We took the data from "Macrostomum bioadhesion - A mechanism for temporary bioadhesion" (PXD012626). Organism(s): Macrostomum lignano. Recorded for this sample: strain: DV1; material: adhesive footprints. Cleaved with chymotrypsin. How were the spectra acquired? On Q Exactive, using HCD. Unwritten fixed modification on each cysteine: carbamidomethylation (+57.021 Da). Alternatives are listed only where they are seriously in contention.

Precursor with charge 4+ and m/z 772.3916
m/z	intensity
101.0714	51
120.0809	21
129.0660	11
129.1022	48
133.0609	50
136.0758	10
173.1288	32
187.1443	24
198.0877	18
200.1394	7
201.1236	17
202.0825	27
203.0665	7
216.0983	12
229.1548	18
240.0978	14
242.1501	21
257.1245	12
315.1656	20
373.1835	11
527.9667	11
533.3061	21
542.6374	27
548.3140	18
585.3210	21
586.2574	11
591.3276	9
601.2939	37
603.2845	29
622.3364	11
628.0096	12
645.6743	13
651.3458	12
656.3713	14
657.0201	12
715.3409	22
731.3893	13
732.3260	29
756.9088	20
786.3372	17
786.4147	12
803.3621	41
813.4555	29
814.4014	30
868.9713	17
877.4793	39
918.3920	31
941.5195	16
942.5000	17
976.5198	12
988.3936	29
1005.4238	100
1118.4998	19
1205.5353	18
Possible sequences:
#1 RSEIDNVKKQISNLQQSISDAEQRGEN (0.99)
Molecular formula: C125H212N42O49
Theoretical neutral mass: 3085.5388 Da
Error: -0.5 ppm
Backbone bonds with an ion: 17 of 26
From protein: Keratin, type II cytoskeletal 1 (KRT1, P04264)
Species: Homo sapiens
Precursor neutral mass: 3085.537 Da
Termini: one end was not made by the enzyme
Fragment assignments:
Imm-Q 101.0714
y1 133.0609
internal-IS-CO 173.1288
internal-QS-H2O 198.0877
internal-IS 201.1236
internal-SN 202.0825
internal-SD 203.0665
internal-QS 216.0983
internal-QI 242.1501
internal-QQ 257.1245
internal-ISN 315.1656
b3 373.1835
b14³⁺ 542.6374
b15³⁺ 585.3210
y5-NH3 586.2574
b5 601.2939
y5 603.2845
b16³⁺ 628.0096
b11²⁺ 656.3713
b17³⁺ 657.0201
b6 715.3409
y6 732.3260
b13²⁺ 756.9088
y7-NH3 786.3372
a7 786.4147
y7 803.3621
b14²⁺ 813.4555
b7 814.4014
b15-NH3²⁺ 868.9713
b15²⁺ 877.4793
y8 918.3920
b16²⁺ 941.5195
b8 942.5000
b17-NH3²⁺ 976.5198
y9-NH3 988.3936
y9 1005.4238
y10 1118.4998
y11 1205.5353